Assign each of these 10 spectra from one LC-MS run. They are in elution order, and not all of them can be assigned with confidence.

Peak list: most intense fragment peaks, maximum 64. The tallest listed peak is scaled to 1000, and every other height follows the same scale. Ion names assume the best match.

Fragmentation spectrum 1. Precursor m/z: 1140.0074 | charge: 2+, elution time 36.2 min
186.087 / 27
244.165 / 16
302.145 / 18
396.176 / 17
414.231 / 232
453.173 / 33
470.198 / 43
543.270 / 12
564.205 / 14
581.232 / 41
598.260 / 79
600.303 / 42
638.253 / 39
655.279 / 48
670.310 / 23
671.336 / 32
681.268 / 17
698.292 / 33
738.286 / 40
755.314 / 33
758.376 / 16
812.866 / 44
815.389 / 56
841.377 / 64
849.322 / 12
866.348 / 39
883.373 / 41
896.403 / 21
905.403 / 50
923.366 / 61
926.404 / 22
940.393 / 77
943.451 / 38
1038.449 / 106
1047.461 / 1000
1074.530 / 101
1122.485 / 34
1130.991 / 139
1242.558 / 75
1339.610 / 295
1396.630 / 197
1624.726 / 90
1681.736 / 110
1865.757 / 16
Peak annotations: 244.165 = y2 +PK; 414.231 = y4 +P(ox)G; 600.303 = y6 +GE; 671.336 = y7 +A; 815.389 = y9 +GS; 943.451 = y10 +Q; 1242.558 = y13 +P(ox)GE; 1339.610 = y14 +P; 670.310 = y14++; 1396.630 = y15 +G; 1624.726 = y17 +PM; 812.866 = y17++; 1681.736 = y18 +G; 841.377 = y18++; 905.403 = y19++ +Q; 1047.461 = y22++ +P(ox)GN; 186.087 = b2 +GQ; 470.198 = b5 +P(ox)GN; 598.260 = b6 +Q; 655.279 = b7 +G; 883.373 = b9 +PM; 940.393 = b10 +G; 1865.757 = b20; 896.403 = y19-H2O++; 1038.449 = y22-H2O++; 453.173 = b5-NH3; 581.232 = b6-NH3; 638.253 = b7-NH3; 866.348 = b9-NH3; 923.366 = b10-NH3; 1130.991 = prec-H2O++
Suggested sequence: GQP(ox)GNQGPMGPP(ox)GEQGSAGEP(ox)GPK
Match confidence: 70%
Competing matches: other (prob. 30%)
Precursor neutral mass: 2278.000 Da

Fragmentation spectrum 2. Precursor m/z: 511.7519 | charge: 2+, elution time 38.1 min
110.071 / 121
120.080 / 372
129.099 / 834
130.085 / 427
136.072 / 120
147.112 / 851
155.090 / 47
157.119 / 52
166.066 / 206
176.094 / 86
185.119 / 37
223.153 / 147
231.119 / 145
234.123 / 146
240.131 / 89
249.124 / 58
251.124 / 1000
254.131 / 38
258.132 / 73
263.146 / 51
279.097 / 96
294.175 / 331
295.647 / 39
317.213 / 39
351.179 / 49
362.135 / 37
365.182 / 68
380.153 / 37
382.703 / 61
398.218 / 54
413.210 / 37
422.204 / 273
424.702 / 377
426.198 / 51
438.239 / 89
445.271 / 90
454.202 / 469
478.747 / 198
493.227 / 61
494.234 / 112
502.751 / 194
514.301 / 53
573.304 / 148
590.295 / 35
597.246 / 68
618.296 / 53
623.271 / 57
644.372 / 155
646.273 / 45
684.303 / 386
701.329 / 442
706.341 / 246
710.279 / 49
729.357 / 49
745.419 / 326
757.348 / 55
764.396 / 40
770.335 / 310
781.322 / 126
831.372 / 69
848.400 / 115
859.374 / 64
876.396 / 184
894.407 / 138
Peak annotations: 147.112 = y1 +K; 365.182 = y3 +AM(ox); 494.234 = y4 +E; 623.271 = y5 +E; 770.335 = y6 +F; 454.202 = y7++ +H; 398.218 = b3 +LHF; 130.085 = y1-NH3; 706.341 = y6-CH4SO; 422.204 = y7-CH4SO++; 223.153 = a2; 478.747 = prec-CH4SO++; 110.071 = H immonium; 120.080 = F immonium
Suggested sequence: LHFEEAM(ox)K picked at isotope +2
Match confidence: 90%
Molecular formula: C45H69N11O14S; From protein: vesicle-fusing ATPase (HPBE_LOCUS7408, A0A3P7Z3S7); Species: Heligmosomoides polygyrus; Precursor neutral mass: 1021.489 Da (M+2 peak); Residues whose order the peaks leave open: A6-M7

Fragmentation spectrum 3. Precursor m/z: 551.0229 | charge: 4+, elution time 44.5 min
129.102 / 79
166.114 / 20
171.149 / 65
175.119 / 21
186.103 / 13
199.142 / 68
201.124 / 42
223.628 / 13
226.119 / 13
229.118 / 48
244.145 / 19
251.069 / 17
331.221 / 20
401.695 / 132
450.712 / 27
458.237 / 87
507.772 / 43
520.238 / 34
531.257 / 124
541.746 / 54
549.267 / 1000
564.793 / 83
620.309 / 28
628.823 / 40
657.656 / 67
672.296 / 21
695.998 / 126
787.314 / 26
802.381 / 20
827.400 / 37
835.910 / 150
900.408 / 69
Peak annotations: 175.119 = y1 +R; 331.221 = y2 +R; 166.114 = y2++; 223.628 = y3++ +D; 802.381 = y7; 401.695 = y7++; 458.237 = y8++ +L; 507.772 = y9++ +V; 564.793 = y10++ +N; 628.823 = y11++ +Q; 835.910 = y15++; 657.656 = y18+++ +GDK; 695.998 = y19+++ +D; 229.118 = b2 +LD; 620.309 = y11-NH3++; 827.400 = y15-NH3++; 201.124 = a2
Suggested sequence: LDGDKPSTEQNVLPSGDDRR picked at isotope +2
Match confidence: 99%
Molecular formula: C89H147N29O36; Precursor neutral mass: 2200.062 Da (M+2 peak); Residues whose order the peaks leave open: G3-K5, P6-E9, P14-D17

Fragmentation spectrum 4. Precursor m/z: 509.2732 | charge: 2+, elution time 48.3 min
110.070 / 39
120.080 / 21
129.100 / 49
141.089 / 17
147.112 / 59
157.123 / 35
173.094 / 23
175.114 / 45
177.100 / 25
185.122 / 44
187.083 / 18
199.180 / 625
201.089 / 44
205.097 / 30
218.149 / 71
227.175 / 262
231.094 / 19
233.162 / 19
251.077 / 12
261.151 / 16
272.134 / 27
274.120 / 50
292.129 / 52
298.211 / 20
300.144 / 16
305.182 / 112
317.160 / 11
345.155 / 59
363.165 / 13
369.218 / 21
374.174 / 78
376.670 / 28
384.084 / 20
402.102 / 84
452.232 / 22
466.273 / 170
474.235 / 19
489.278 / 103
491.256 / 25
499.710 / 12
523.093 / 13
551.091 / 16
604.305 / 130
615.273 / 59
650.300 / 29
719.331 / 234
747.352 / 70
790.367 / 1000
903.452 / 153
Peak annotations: 489.278 = y4; 604.305 = y5 +D; 719.331 = y6 +D; 790.367 = y7 +A; 903.452 = y8 +L; 452.232 = y8++; 227.175 = b2 +LL; 298.211 = b3 +A; 199.180 = a2
Suggested sequence: LLADDSNIR picked at isotope +1
Match confidence: 99%
Molecular formula: C42H73N13O16; From protein: Aspartyl aminopeptidase (HPBE_LOCUS21784, A0A3P8D9G3); Species: Heligmosomoides polygyrus; Precursor neutral mass: 1016.532 Da (M+1 peak); Residues whose order the peaks leave open: S6-R9

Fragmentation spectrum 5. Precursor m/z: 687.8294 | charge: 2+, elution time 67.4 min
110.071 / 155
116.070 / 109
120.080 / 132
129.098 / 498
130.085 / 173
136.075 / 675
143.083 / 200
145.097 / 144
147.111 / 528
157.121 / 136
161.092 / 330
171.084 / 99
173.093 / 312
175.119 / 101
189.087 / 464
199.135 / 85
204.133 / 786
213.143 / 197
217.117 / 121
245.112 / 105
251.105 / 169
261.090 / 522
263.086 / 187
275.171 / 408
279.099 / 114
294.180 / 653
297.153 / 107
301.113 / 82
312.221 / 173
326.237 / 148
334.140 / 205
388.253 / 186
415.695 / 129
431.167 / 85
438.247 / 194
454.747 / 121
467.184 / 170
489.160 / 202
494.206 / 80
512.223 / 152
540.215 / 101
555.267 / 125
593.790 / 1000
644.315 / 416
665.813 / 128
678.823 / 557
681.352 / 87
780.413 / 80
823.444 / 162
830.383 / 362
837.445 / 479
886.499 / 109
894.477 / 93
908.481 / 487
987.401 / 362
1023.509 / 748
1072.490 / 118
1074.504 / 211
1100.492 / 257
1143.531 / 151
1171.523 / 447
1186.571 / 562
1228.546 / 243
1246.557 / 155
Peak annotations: 147.111 = y1 +K; 204.133 = y2 +G; 275.171 = y3 +A; 388.253 = y4 +L; 837.445 = y8; 908.481 = y9 +A; 454.747 = y9++; 1023.509 = y10 +D; 1186.571 = y11 +Y; 593.790 = y11++; 644.315 = y12++ +T; 189.087 = b2 +ST; 987.401 = b9; 1100.492 = b10 +L; 1171.523 = b11 +A; 1228.546 = b12 +G; 130.085 = y1-NH3; 334.140 = b3-H2O; 161.092 = a2; 1072.490 = a10; 1143.531 = a11; 678.823 = prec-H2O++; 251.105 = int YD-CO; 279.099 = int YD; 136.075 = Y immonium
Suggested sequence: STYDAGQLELAGK, carrying a sodium ion in place of a proton (+21.982 Da) at an undetermined site
Match confidence: 90%
From protein: Transthyretin-like family protein (HPBE_LOCUS10974, A0A183FSN3); Species: Heligmosomoides polygyrus; Precursor neutral mass: 1373.644 Da

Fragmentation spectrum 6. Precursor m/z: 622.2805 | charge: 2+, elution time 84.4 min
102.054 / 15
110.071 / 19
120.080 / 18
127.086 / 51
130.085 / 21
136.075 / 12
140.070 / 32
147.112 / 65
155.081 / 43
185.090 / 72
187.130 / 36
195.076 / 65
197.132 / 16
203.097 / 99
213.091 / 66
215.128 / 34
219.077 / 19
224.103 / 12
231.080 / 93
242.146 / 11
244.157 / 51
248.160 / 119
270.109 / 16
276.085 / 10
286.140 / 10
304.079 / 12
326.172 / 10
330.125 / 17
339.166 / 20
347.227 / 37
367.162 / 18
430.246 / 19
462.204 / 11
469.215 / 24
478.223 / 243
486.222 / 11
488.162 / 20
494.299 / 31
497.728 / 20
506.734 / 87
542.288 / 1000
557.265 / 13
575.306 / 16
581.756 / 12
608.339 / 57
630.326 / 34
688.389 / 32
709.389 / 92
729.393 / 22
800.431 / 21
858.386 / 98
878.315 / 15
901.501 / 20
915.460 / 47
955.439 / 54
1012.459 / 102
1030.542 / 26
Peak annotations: 147.112 = y1 +K; 248.160 = y2 +T; 347.227 = y3 +V; 494.299 = y4 +F; 608.339 = y5 +N; 709.389 = y6 +T; 858.386 = y7 +C(mmts); 955.439 = y8 +P; 478.223 = y8++; 1012.459 = y9 +G; 506.734 = y9++; 130.085 = y1-NH3; 469.215 = y8-H2O++; 497.728 = y9-H2O++; 270.109 = b3-H2O; 367.162 = b4-H2O; 878.315 = b8-H2O; 102.054 = a1; 304.079 = int GPC(mmts); 120.080 = F immonium
Suggested sequence: ETGPC(mmts)TNFVTK picked at isotope +1
Match confidence: 99%
Molecular formula: C52H83N13O18S2; From protein: Kunitz/Bovine pancreatic trypsin inhibitor domain protein (HPBE_LOCUS19695, A0A3P8C4N6); Species: Heligmosomoides polygyrus; Precursor neutral mass: 1242.546 Da (M+1 peak); Residues whose order the peaks leave open: E1-T2

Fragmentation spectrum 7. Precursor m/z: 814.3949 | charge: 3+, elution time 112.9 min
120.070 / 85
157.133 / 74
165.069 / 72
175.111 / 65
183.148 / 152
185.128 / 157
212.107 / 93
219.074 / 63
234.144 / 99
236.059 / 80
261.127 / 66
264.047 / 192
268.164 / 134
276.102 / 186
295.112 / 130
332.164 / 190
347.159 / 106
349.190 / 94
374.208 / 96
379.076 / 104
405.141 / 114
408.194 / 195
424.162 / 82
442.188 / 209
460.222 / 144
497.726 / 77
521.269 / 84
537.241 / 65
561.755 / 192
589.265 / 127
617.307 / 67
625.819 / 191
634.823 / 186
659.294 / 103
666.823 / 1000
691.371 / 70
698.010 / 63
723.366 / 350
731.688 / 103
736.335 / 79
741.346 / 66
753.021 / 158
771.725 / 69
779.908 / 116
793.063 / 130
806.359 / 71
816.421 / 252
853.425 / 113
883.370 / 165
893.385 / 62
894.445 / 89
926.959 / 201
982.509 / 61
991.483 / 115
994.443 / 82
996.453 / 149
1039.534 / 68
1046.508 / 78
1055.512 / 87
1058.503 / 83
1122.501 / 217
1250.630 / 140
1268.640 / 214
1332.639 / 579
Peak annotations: 659.294 = y5; 806.359 = y6 +F; 994.443 = y8 +TS; 497.726 = y8++; 1122.501 = y10 +GA; 561.755 = y10++; 1332.639 = y12 +PI; 666.823 = y12++; 723.366 = y13++ +L; 779.908 = y14++ +I; 753.021 = y19+++; 185.128 = b2 +LA; 883.370 = b7; 996.453 = b8 +I; 1058.503 = y10-CH4SO; 1268.640 = y12-CH4SO; 634.823 = y12-CH4SO++; 691.371 = y13-CH4SO++; 157.133 = a2; 793.063 = prec-CH4SO+++; 268.164 = int PIG
Suggested sequence: LAMQEFM(diox)ILPIGATSFHEAM(ox)R
Match confidence: 20%
Competing matches: LAM(diox)QEFMILPIGATSFHEAM(ox)R (prob. 15%); other (prob. 65%)
These differ only in where the modification sits.
Precursor neutral mass: 2440.163 Da

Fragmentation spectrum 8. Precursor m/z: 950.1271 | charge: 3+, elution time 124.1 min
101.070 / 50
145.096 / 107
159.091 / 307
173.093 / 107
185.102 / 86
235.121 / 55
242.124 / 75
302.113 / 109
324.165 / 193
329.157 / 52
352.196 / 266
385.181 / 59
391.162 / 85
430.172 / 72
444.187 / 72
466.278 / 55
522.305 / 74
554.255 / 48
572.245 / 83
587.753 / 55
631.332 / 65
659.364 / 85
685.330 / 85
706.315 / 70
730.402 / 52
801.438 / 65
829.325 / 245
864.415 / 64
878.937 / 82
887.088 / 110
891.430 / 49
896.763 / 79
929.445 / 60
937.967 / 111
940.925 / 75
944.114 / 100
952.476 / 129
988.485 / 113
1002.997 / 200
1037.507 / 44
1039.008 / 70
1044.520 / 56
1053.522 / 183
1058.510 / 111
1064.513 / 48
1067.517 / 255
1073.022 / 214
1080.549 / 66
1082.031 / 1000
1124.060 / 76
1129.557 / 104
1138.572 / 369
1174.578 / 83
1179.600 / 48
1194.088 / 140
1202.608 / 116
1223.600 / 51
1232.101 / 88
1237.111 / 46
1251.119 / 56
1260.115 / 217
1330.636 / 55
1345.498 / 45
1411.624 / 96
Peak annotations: 324.165 = y3 +PHA; 631.332 = y6 +HGL; 878.937 = y16++; 952.476 = y17++ +F; 1002.997 = y18++ +T; 1053.522 = y19++ +T; 1082.031 = y20++ +G; 1138.572 = y21++ +L; 1202.608 = y22++ +Q; 1260.115 = y23++ +D; 329.157 = b3 +AAW; 444.187 = b4 +D; 572.245 = b5 +Q; 685.330 = b6 +L; 1044.520 = y19-H2O++; 1073.022 = y20-H2O++; 1194.088 = y22-NH3++; 1251.119 = y23-H2O++; 944.114 = prec-NH3+++; 235.121 = int PH; 302.113 = int WD; 385.181 = int QQQ; 430.172 = int WDQ; 101.070 = Q immonium; 159.091 = W immonium
Suggested sequence: AAWDQLGTTFNDEAQQQLAKHGLPHA picked at isotope +1
Match confidence: 90%
Molecular formula: C125H187N37O40; Precursor neutral mass: 2847.359 Da (M+1 peak); Residues whose order the peaks leave open: A1-W3, N11-K20, H21-L23, P24-A26

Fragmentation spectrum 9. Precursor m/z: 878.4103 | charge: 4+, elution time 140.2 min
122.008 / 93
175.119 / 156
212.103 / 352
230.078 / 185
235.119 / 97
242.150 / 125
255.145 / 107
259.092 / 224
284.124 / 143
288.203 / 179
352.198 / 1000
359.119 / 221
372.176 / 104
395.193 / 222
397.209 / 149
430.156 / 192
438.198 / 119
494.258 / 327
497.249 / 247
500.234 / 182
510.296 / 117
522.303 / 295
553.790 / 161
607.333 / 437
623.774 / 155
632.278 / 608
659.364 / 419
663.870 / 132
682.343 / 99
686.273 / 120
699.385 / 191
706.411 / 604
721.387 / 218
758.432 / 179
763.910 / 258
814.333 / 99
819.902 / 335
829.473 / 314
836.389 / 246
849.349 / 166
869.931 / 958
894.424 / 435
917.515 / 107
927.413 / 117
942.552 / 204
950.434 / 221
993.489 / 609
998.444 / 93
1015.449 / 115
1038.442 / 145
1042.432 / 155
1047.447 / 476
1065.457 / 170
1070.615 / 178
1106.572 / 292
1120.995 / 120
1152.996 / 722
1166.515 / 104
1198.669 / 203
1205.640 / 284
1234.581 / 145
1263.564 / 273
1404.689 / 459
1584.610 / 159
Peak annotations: 175.119 = y1 +R; 288.203 = y2 +I; 836.389 = y7; 950.434 = y8 +N; 1065.457 = y9 +D; 1166.515 = y10 +T; 1263.564 = y11 +P; 1584.610 = y14 +GDC(mmts); 849.349 = y15++ +I; 1047.447 = y19++; 1152.996 = y21++ +PN; 259.092 = b2 +EE; 372.176 = b3 +I; 500.234 = b4 +Q; 894.424 = b8; 993.489 = b9 +V; 1106.572 = b10 +I; 1205.640 = b11 +V; 623.774 = y11-NH3++; 1015.449 = y19-CH4SO++; 1038.442 = y19-H2O++; 1120.995 = y21-CH4SO++; 284.124 = int PEG; 395.193 = int PPAE; 397.209 = int PAEV; 438.198 = int PNPE; 494.258 = int PPAEV
Suggested sequence: EEIQPPAEVIVPNPEGIIGDC(mmts)PTDNGM(ox)TNEIR picked at isotope +1
Match confidence: 98%
Molecular formula: C147H237N39O54S3; From protein: Venom allergen/ancylostoma secreted protein-like 3 isoform 1 (G4XWX0); Species: Heligmosomoides polygyrus; Precursor neutral mass: 3509.612 Da (M+1 peak); Residues whose order the peaks leave open: P5-E8, P12-N13, P14-I17, G19-C21, G26-E30

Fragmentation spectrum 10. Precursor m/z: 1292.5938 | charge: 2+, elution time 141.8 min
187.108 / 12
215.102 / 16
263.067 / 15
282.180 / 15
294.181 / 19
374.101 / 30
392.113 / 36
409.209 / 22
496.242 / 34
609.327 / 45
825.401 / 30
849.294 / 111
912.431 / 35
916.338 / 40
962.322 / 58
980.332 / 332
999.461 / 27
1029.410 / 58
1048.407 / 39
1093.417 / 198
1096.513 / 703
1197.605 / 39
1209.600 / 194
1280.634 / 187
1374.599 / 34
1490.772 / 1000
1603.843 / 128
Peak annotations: 294.181 = y2 +FK; 409.209 = y3 +D; 496.242 = y4 +S; 609.327 = y5 +L; 825.401 = y7 +SE; 912.431 = y8 +S; 999.461 = y9 +S; 1096.513 = y10 +P; 1209.600 = y11 +L; 1280.634 = y12 +A; 1490.772 = y14 +PI; 1603.843 = y15 +L; 215.102 = b2 +DV; 849.294 = b7; 980.332 = b8 +M; 1093.417 = b9 +L; 1374.599 = b12 +PIA; 916.338 = b8-CH4SO; 962.322 = b8-H2O; 187.108 = a2; 263.067 = int DM(ox); 282.180 = int PIA; 374.101 = int EDM(ox)-H2O; 392.113 = int EDM(ox)
Suggested sequence: DVEDM(ox)ENMLPIALPSSSELSDFK picked at isotope +1
Match confidence: 98%
Molecular formula: C110H175N25O42S2; From protein: KASH domain-containing protein (HPBE_LOCUS4197, A0A3P8AH06); Species: Heligmosomoides polygyrus; Precursor neutral mass: 2583.173 Da (M+1 peak); Residues whose order the peaks leave open: D1-V2, E3-N7, P10-I11, S17-E18, F22-K23

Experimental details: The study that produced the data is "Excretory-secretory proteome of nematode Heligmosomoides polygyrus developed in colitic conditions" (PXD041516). The sample was sourced from Heligmosomoides polygyrus bakeri. The sample: material: excretory-secretory products; time: L4 stage (6 days post infection). Digestion of the proteins employed trypsin. The instrument in this experiment was LTQ Orbitrap Elite.